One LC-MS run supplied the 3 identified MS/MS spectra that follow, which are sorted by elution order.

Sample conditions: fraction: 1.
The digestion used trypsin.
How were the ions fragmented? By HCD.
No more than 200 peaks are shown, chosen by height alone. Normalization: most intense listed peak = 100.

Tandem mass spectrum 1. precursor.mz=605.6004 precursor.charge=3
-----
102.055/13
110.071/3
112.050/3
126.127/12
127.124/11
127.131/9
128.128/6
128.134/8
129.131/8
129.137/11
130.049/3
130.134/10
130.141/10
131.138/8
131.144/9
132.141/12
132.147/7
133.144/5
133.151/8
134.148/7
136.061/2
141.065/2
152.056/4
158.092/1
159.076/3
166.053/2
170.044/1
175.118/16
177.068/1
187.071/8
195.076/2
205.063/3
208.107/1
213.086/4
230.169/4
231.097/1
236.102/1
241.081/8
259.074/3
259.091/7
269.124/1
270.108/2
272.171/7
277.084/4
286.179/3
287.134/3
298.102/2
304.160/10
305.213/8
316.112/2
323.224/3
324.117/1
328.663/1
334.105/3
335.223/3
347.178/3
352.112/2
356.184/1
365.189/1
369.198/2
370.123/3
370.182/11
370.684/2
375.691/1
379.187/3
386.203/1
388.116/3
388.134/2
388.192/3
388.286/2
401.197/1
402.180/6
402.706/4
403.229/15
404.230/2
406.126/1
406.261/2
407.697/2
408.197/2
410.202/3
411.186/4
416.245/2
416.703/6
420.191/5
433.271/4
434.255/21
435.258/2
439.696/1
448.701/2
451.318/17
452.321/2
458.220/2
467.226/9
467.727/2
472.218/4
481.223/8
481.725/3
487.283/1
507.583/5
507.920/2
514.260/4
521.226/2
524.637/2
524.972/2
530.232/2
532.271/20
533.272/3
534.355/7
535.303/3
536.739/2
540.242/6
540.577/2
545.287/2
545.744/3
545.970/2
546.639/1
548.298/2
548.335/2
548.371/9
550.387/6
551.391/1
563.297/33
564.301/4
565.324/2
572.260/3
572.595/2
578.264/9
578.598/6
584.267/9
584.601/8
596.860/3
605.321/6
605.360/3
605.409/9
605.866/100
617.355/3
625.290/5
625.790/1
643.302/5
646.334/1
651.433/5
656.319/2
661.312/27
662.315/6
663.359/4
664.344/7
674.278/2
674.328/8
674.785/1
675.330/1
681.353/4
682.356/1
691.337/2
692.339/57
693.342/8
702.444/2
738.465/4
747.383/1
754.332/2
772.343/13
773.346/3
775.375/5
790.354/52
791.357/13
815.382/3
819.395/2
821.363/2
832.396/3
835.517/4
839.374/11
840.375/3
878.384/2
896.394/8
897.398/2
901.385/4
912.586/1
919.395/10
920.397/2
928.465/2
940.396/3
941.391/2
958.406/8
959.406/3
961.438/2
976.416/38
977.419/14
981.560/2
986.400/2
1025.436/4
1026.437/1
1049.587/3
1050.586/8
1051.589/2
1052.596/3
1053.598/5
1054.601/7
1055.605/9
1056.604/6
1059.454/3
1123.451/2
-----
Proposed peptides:
1. (tmtpro)-EEEM(ox)GEEEEVER - 99%
Backbone bonds with an ion: 11 of 11
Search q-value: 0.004
Interpreted peaks:
102.055: immonium E
126.127: tag reporter
127.124: tag reporter
127.131: tag reporter
128.128: tag reporter
128.134: tag reporter
129.131: tag reporter
129.137: tag reporter
130.134: tag reporter
130.141: tag reporter
131.138: tag reporter
131.144: tag reporter
132.141: tag reporter
132.147: tag reporter
133.144: tag reporter
133.151: tag reporter
134.148: tag reporter
158.092: y(1)-NH3
159.076: int(GE-CO)
175.118: y(1)
177.068: int(M(ox)G-CO)
187.071: int(GE)
205.063: int(M(ox)G)
231.097: int(EE-CO)
241.081: int(EE-H2O)
259.074: int(EM(ox)-H2O)
259.091: int(EE)
277.084: int(EM(ox))
287.134: y(2)-NH3
298.102: int(GEE-H2O)
304.160: y(2)
305.213: whole tag
316.112: int(GEE)
334.105: int(EM(ox)G)
370.123: int(EEE-H2O)
386.203: y(3)-NH3
388.116: int(EEM(ox)-H2O)
388.134: int(EEE)
403.229: y(3)
404.230: y(3) iso1
406.126: int(EEM(ox))
406.261: a(1)
434.255: b(1)
435.258: b(1) iso1
514.260: y(4)-H2O
532.271: y(4)
533.272: y(4) iso1
535.303: a(2)
545.287: b(2)-H2O
563.297: b(2)
564.301: b(2) iso1
584.267: p-CH4SO^3+
584.601: p-CH4SO^3+ iso1
643.302: y(5)-H2O
661.312: y(5)
662.315: y(5) iso1
664.344: a(3)
674.328: b(3)-H2O
675.330: b(3)-H2O iso1
692.339: b(3)
693.342: b(3) iso1
772.343: y(6)-H2O
773.346: y(6)-H2O iso1
775.375: b(4)-CH4SO
790.354: y(6)
791.357: y(6) iso1
821.363: b(4)-H2O
832.396: b(5)-CH4SO
839.374: b(4)
840.375: b(4) iso1
878.384: b(5)-H2O
896.394: b(5)
897.398: b(5) iso1
901.385: y(7)-H2O
919.395: y(7)
920.397: y(7) iso1
958.406: y(8)-H2O
959.406: y(8)-H2O iso1
961.438: b(6)-CH4SO
976.416: y(8)
977.419: y(8) iso1
1025.436: b(6)
1026.437: b(6) iso1
1059.454: y(9)-CH4SO
1123.451: y(9)

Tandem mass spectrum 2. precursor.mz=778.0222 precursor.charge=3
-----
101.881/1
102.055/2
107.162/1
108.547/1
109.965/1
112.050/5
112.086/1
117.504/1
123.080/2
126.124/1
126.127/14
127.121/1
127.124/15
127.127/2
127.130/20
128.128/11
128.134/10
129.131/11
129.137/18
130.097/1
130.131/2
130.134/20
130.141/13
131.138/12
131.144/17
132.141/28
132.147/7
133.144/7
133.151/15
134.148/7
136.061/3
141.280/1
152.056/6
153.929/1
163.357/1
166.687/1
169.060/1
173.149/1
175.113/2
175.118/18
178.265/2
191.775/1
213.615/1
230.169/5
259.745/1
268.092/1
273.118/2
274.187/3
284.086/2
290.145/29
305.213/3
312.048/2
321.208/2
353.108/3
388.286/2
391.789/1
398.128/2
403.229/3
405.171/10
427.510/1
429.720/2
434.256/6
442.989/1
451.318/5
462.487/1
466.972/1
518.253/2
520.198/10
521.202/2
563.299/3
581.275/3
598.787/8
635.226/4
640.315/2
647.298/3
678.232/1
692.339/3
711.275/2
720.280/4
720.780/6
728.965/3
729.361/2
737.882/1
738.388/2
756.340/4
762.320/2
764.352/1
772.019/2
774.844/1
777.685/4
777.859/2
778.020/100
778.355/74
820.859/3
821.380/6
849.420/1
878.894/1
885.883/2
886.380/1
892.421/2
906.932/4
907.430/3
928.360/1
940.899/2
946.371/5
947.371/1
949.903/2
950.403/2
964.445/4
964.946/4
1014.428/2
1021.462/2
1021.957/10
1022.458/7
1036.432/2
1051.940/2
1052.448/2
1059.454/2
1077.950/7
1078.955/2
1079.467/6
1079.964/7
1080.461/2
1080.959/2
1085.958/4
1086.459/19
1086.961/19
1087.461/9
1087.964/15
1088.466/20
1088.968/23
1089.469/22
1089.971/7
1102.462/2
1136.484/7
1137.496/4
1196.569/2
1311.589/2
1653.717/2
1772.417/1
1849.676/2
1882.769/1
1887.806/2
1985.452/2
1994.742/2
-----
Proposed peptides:
1. (tmtpro)-EEEEAEDK(tmtpro)EDDDDR - 99%
Backbone bonds with an ion: 12 of 13
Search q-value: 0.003
Interpreted peaks:
102.055: immonium E
112.086: immonium R-NH3
126.124: tag reporter
126.127: tag reporter
127.121: tag reporter
127.124: tag reporter
127.127: tag reporter
127.130: tag reporter
128.128: tag reporter
128.134: tag reporter
129.131: tag reporter
129.137: tag reporter
130.131: tag reporter
130.134: tag reporter
130.141: tag reporter
131.138: tag reporter
131.144: tag reporter
132.141: tag reporter
132.147: tag reporter
133.144: tag reporter
133.151: tag reporter
134.148: tag reporter
175.118: y(1)
273.118: y(2)-NH3
290.145: y(2)
305.213: whole tag
405.171: y(3)
434.256: b(1)
520.198: y(4)
521.202: y(4) iso1
563.299: b(2)
598.787: y(7)^2+
635.226: y(5)
647.298: y(8)-H2O^2+
692.339: b(3)
756.340: y(10)^2+
772.019: p-H2O^3+
778.020: p^3+
778.355: p^3+ iso1
820.859: y(11)^2+
821.380: b(4)
849.420: b(9)^2+
892.421: b(5)
906.932: b(10)^2+
907.430: b(10)^2+ iso1
940.899: y(13)-H2O^2+
949.903: y(13)^2+
950.403: y(13)^2+ iso1
964.445: b(11)^2+
964.946: b(11)^2+ iso1
1021.462: b(6)
1021.957: b(12)^2+
1022.458: b(12)^2+ iso1
1079.467: b(13)^2+
1079.964: b(13)^2+ iso1
1080.461: b(13)^2+ iso2
1080.959: b(13)^2+ iso3
1136.484: b(7)
1137.496: b(7) iso1
1196.569: y(7)
1311.589: y(8)

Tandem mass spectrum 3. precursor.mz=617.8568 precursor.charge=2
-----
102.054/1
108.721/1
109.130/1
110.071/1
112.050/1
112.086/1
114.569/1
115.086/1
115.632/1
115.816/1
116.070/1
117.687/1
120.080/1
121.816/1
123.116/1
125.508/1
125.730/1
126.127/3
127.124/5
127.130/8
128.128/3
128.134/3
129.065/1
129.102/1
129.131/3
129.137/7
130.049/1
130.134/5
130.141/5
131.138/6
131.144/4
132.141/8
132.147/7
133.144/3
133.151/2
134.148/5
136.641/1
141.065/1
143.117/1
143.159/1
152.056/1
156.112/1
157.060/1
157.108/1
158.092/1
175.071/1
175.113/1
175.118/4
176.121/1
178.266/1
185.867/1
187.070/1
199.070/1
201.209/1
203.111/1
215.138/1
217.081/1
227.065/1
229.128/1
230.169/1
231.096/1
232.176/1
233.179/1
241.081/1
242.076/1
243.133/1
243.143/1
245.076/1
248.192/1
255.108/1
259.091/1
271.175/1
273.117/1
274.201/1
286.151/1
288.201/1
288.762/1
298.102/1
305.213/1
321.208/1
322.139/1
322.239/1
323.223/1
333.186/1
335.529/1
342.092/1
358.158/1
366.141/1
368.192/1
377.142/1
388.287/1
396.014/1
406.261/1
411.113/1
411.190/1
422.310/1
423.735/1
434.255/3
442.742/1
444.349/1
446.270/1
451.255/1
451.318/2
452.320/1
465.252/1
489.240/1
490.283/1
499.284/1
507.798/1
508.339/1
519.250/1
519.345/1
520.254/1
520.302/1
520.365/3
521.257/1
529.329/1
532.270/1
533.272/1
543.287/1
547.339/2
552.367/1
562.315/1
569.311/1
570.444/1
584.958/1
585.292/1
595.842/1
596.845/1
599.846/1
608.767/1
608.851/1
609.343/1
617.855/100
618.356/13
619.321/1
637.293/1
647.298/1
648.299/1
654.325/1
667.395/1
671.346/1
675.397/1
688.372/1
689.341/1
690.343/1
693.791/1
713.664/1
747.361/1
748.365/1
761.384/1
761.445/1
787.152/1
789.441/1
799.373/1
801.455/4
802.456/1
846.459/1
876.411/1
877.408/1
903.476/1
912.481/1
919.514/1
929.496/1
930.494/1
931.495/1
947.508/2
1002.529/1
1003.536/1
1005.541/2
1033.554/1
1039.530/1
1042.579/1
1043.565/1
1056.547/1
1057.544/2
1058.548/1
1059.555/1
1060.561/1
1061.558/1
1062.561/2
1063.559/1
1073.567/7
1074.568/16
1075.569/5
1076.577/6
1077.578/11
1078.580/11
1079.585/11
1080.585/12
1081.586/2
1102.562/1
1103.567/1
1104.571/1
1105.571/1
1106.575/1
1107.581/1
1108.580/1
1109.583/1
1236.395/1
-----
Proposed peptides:
1. (tmtpro)-EIQNGTLR - 98%
Backbone bonds with an ion: 7 of 7
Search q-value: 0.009
Interpreted peaks:
102.054: immonium E
112.086: immonium R-NH3
126.127: tag reporter
127.124: tag reporter
127.130: tag reporter
128.128: tag reporter
128.134: tag reporter
129.131: tag reporter
129.137: tag reporter
130.134: tag reporter
130.141: tag reporter
131.138: tag reporter
131.144: tag reporter
132.141: tag reporter
132.147: tag reporter
133.144: tag reporter
133.151: tag reporter
134.148: tag reporter
157.108: y(1)-H2O
158.092: y(1)-NH3
175.118: y(1)
176.121: y(1) iso1
255.108: int(NGT-H2O)
271.175: y(2)-NH3
273.117: int(NGT)
288.201: y(2)
305.213: whole tag
406.261: a(1)
434.255: b(1)
446.270: y(4)
519.345: a(2)
529.329: b(2)-H2O
543.287: y(5)-NH3
547.339: b(2)
608.851: p-H2O^2+
609.343: p-NH3^2+
617.855: p^2+
618.356: p^2+ iso1
671.346: y(6)-NH3
675.397: b(3)
688.372: y(6)
761.445: a(4)
789.441: b(4)
801.455: y(7)
802.456: y(7) iso1
846.459: b(5)
919.514: a(6)
929.496: b(6)-H2O
930.494: b(6)-H2O iso1
931.495: b(6)-H2O iso2
947.508: b(6)
1042.579: b(7)-H2O
1043.565: b(7)-NH3